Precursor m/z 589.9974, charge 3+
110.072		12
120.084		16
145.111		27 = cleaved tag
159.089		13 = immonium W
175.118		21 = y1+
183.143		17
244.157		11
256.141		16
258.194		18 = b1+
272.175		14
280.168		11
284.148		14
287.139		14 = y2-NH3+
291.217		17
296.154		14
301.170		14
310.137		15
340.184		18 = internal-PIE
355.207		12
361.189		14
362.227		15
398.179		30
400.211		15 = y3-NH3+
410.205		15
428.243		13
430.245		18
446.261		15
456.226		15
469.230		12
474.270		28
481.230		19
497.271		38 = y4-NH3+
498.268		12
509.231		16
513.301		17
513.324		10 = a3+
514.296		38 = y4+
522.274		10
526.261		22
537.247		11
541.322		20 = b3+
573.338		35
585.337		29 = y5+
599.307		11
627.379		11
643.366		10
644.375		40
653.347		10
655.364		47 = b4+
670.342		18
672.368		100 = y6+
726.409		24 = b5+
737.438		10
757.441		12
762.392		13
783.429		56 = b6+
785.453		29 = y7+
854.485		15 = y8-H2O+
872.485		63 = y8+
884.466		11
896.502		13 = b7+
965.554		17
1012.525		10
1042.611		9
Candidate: [iTRAQ4plex]-LPWNAGLSISAPIER (very high, 99%)
Mods: an iTRAQ 4-plex tag on the N-terminus
Molecular formula: C78[13C]3H130N21[15N]O22
Calculated monoisotopic mass: 1766.9801 Da
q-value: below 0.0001
From protein: IclR family transcriptional regulator (DN052_07845, A0A2W1K310)
Protein's organism: Acidithiobacillus ferrooxidans
Precursor neutral mass: 1766.970 Da

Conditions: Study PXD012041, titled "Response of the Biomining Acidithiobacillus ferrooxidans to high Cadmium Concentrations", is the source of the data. The origin of the sample is Acidithiobacillus ferrooxidans ATCC 53993. Recorded for this sample: strain: ATCC 53993; material: cells; itraq mix: control (114), adapted to 100 mM CdSO4 (115), 60 min shock in 75 mM CdSO4 (116). Proteolytic enzyme: trypsin. The measurements were made on TripleTOF 5600.